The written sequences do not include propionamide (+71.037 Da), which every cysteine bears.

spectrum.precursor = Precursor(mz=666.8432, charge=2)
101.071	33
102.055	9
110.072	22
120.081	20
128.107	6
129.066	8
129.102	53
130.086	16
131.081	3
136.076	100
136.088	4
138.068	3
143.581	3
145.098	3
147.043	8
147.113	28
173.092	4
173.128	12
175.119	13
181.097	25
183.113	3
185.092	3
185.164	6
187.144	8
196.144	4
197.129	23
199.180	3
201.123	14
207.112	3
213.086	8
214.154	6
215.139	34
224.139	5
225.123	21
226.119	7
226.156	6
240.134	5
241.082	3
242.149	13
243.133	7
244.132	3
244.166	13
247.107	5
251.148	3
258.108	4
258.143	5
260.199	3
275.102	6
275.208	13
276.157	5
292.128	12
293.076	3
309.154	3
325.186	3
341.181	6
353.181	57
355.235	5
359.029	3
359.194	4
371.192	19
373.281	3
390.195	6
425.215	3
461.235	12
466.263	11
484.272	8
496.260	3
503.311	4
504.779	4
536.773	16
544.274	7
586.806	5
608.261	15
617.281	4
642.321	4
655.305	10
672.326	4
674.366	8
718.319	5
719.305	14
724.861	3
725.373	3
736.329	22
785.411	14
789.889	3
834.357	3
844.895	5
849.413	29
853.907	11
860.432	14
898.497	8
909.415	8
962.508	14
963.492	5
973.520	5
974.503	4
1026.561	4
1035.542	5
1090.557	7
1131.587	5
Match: EIQLLQM(+15.99)ANEK (prob. 0.99)
Molecular formula: C56H97N15O20S; Mass error: -2.7 ppm; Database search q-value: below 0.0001; Residues whose order the peaks leave open: E1-I2
Annotated peaks: Q immonium 101.071; a1 102.055; y1-H2O 129.102; y1-NH3 130.086; y1 147.113; a2 215.139; b2-H2O 225.123; b2 243.133; y2-H2O 258.143; y2 276.157; b3-H2O 353.181; internal-IQL 355.235; b3 371.192; y3 390.195; y7 2+ 425.215; y4 461.235; b4-H2O 466.263; b4 484.272; y9-H2O 2+ 536.773; y5-CH4SO 544.274; y5 608.261; y6-H2O 718.319; y6-NH3 719.305; y6 736.329; y7-CH4SO 785.411; y7 849.413; y8-CH4SO 898.497; y8 962.508; y9-CH4SO 1026.561; y9 1090.557

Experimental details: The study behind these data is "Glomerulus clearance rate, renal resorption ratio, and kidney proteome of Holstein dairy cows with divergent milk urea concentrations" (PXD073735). Taxonomy: Bos taurus. Recorded for this sample: strain: German Holstein; material: kidney cortex and medulla; medium: total mixed ration, 15% crude protein. The proteins had been digested by trypsin. Instrument: Q Exactive HF.